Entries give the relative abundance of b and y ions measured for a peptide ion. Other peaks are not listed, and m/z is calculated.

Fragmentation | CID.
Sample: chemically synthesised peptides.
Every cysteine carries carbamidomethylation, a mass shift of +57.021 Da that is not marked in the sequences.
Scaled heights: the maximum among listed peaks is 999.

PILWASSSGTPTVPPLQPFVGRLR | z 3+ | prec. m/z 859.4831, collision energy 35
324.228	60	b3
422.761	60	y7²⁺
486.791	30	y8²⁺
510.307	60	b4
581.345	100	b5
591.859	30	y10²⁺
640.385	999	y11²⁺
668.377	70	b6
689.919	20	y12²⁺
747.462	10	y6
755.409	40	b7
788.970	589	y14²⁺
839.494	120	y15²⁺
842.441	80	b8
844.515	30	y7
868.004	150	y16²⁺
911.520	300	y17²⁺
955.036	300	y18²⁺
998.552	689	y19²⁺
1000.510	110	b10
1034.071	699	y20²⁺
1127.111	709	y21²⁺
1183.653	629	y22²⁺
1240.195	10	y23²⁺
1279.763	120	y11
1297.679	120	b13

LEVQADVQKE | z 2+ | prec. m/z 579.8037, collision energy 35
243.134	490	b2
276.155	999	y2
309.658	20	y5²⁺
342.202	196	b3
404.214	157	y3
409.206	78	y7²⁺
458.740	450	y8²⁺
470.261	274	b4
503.282	235	y4
506.277	744	b9²⁺
523.262	685	y9²⁺
541.298	431	b5
618.309	431	y5
656.325	274	b6
689.346	666	y6
755.393	411	b7
817.405	490	y7
883.452	450	b8
916.473	764	y8
1011.547	215	b9
1045.516	78	y9

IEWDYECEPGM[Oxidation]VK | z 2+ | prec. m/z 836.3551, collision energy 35
243.134	30	b2
246.181	20	y2
393.217	20	y3
429.213	50	b3
450.238	30	y4
483.207	160	y8²⁺
544.240	90	b4
547.291	889	y5
564.739	20	y9²⁺
676.333	190	y6
707.304	160	b5
715.292	999	y11²⁺
779.813	30	y12²⁺
965.407	440	y8
996.377	100	b7
1125.419	440	b8
1128.470	280	y9
1222.472	20	b9
1243.497	230	y10
1279.494	20	b10
1426.529	90	b11
1429.576	160	y11
1525.597	70	b12

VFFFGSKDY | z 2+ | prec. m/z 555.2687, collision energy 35
182.081	70	y1
247.144	400	b2
285.132	10	y5²⁺
297.108	110	y2
358.666	10	y6²⁺
394.213	280	b3
407.218	40	b7²⁺
425.203	140	y3
432.200	180	y7²⁺
464.732	210	b8²⁺
505.735	70	y8²⁺
512.235	130	y4
541.281	529	b4
569.257	430	y5
598.302	40	b5
685.334	90	b6
716.325	450	y6
813.429	120	b7
863.393	999	y7
928.456	280	b8
1010.462	50	y8

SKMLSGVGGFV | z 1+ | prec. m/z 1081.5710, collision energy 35
460.259	40	b4
535.287	40	y6
547.291	90	b5
604.312	60	b6
622.320	110	y7
703.381	519	b7
735.404	130	y8
760.402	180	b8
817.424	170	b9
964.492	999	b10

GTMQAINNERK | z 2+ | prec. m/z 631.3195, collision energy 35
290.117	20	b3
303.214	280	y2
387.217	20	y6²⁺
418.175	70	b4
422.735	50	y7²⁺
432.257	100	y3
486.765	160	y8²⁺
489.213	140	b5
546.299	240	y4
552.285	719	y9²⁺
558.267	80	b10²⁺
602.297	90	b6
602.809	90	y10²⁺
660.342	999	y5
716.340	80	b7
773.426	899	y6
830.383	20	b8
844.464	999	y7
959.425	90	b9
972.522	260	y8
1103.563	50	y9
1115.526	140	b10

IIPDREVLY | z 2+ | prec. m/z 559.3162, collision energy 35
182.081	30	y1
227.175	140	b2
295.165	40	y2
412.237	20	b7²⁺
446.232	999	y7²⁺
468.779	80	b8²⁺
502.774	20	y8²⁺
523.276	30	y4
823.467	60	b7
891.457	559	y7
936.551	70	b8

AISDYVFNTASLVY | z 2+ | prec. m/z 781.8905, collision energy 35
281.150	176	y2
481.266	59	y4
550.251	235	b5
649.319	881	b6
653.350	235	y6
767.393	352	y7
796.388	235	b7
910.430	176	b8
914.462	999	y8
1011.478	118	b9
1013.530	235	y9
1082.515	176	b10
1169.547	118	b11
1282.631	764	b12
1381.700	235	b13

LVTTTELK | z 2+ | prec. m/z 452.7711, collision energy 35
213.160	300	b2
260.197	20	y2
314.207	20	b3
490.287	20	y4
591.335	40	y5
692.383	999	y6
791.451	20	y7

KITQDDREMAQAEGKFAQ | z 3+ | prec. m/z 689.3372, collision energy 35
218.114	20	y2
242.186	30	b2
343.234	20	b3
365.182	30	y3
471.293	20	b4
475.241	10	y9²⁺
493.277	30	y4
540.761	20	y10²⁺
550.298	180	y5
559.269	60	b9²⁺
586.320	170	b5
594.788	120	b10²⁺
605.282	50	y11²⁺
658.817	260	b11²⁺
679.341	150	y6
683.333	80	y12²⁺
694.335	20	b12²⁺
701.346	40	b6
740.846	350	y13²⁺
750.378	200	y7
758.857	200	b13²⁺
787.367	50	b14²⁺
798.360	110	y14²⁺
851.415	170	b15²⁺
857.448	20	b7
862.389	130	y15²⁺
878.437	70	y8
912.913	999	y16²⁺
924.949	120	b16²⁺
949.474	60	y9
960.468	679	b17²⁺
969.455	619	y17²⁺
986.490	20	b8
1117.531	20	b9
1188.568	30	b10

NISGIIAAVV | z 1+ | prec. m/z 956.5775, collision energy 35
485.272	10	b5
598.356	40	b6
669.393	40	b7
740.430	280	b8
839.499	999	b9